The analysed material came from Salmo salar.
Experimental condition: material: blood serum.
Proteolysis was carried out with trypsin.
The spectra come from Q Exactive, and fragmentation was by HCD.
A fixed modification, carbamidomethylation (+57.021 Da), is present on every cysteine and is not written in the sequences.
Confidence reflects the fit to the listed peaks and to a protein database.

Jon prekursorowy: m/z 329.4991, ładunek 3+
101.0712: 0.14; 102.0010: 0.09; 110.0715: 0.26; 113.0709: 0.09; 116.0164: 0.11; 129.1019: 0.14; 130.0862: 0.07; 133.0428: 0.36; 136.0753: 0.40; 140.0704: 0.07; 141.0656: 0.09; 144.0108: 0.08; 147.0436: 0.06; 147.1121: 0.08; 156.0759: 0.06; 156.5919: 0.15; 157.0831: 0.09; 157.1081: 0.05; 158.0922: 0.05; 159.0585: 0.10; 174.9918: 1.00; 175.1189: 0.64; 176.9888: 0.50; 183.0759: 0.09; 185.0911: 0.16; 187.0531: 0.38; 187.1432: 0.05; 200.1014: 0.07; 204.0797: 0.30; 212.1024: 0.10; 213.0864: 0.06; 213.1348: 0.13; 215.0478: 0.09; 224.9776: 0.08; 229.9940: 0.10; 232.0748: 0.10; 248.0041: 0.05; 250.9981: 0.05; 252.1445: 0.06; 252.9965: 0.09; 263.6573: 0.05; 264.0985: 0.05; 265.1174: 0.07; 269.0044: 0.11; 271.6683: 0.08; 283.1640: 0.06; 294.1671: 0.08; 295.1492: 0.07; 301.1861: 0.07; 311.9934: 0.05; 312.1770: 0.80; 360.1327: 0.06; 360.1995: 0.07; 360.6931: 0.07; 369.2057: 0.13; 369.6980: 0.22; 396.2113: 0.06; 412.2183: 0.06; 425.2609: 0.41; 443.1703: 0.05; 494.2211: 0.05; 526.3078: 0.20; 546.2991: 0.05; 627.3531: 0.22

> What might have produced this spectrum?
CAQTTIHR
Assignment confidence: 99%

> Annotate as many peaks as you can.
175.12: y1; 312.18: y2; 156.59: y2++; 425.26: y3; 213.13: y3++; 526.31: y4; 263.66: y4++; 627.35: y5; 232.07: b2; 360.13: b3; 157.11: y1-H2O; 158.09: y1-NH3; 294.17: y2-H2O; 295.15: y2-NH3; 369.21: y6-H2O++; 369.70: y6-NH3++; 443.17: b4-H2O; 133.04: a1; 204.08: a2; 200.10: internal AQ; 101.07: imm(Q); 110.07: imm(H)

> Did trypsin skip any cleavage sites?
No missed sites.

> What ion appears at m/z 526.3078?
m/z 526.3078 is assigned as y4, that is, the last 4 residues (TIHR), charge 1+.